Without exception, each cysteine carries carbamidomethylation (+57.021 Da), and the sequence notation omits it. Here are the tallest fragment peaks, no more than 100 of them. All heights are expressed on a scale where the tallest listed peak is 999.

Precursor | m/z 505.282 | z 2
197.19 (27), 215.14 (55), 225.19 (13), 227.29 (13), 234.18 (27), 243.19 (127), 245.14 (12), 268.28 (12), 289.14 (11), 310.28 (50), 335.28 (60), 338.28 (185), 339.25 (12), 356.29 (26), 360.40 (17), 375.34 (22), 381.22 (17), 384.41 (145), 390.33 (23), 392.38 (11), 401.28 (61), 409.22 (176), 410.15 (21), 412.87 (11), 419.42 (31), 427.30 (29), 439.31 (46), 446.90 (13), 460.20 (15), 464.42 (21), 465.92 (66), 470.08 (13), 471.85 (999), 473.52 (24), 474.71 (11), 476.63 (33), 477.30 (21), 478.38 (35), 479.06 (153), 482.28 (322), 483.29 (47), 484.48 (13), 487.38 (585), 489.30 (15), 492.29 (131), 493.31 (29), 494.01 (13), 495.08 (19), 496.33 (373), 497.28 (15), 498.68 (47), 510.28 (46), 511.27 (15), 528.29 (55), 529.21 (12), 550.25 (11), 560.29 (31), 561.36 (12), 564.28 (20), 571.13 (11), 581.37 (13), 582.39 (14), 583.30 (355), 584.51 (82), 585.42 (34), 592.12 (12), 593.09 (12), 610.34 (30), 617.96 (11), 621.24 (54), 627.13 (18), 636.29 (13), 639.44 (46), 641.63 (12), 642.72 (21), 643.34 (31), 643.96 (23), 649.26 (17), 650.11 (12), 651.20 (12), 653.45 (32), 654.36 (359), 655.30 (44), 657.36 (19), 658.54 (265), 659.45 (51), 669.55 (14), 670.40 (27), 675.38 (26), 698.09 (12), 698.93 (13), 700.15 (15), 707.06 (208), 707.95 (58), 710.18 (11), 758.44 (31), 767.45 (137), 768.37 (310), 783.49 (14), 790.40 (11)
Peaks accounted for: 234.18 -> y2, 335.28 -> y3, 482.28 -> y4, 583.30 -> y5, 654.36 -> y6, 767.45 -> y7, 384.41 -> y7 2+, 243.19 -> b2, 356.29 -> b3, 427.30 -> b4, 528.29 -> b5, 675.38 -> b6, 338.28 -> b3-H2O, 409.22 -> b4-H2O, 510.28 -> b5-H2O, 758.44 -> b7-H2O, 215.14 -> a2, 496.33 -> parent-H2O 2+, 410.15 -> b4-H2O iso1, 483.29 -> y4 iso1, 511.27 -> b5-H2O iso1, 529.21 -> b5 iso1, 655.30 -> y6 iso1
Possible peptides:
  ELIATFTSK [0.99]
Elemental formula: C46H76N10O15 | Monoisotopic mass: 1008.5492 Da | Precursor neutral mass: 1008.549 Da

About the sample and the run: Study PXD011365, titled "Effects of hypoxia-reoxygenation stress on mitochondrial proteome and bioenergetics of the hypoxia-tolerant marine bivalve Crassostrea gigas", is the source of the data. Sample from Magallana gigas. Experimental condition: material: gill mitochondria; extract: phosphoprotein-enriched mitochondrial proteins. Proteins were cut into peptides with trypsin. The fragment scans are low resolution (about ±0.5 m/z).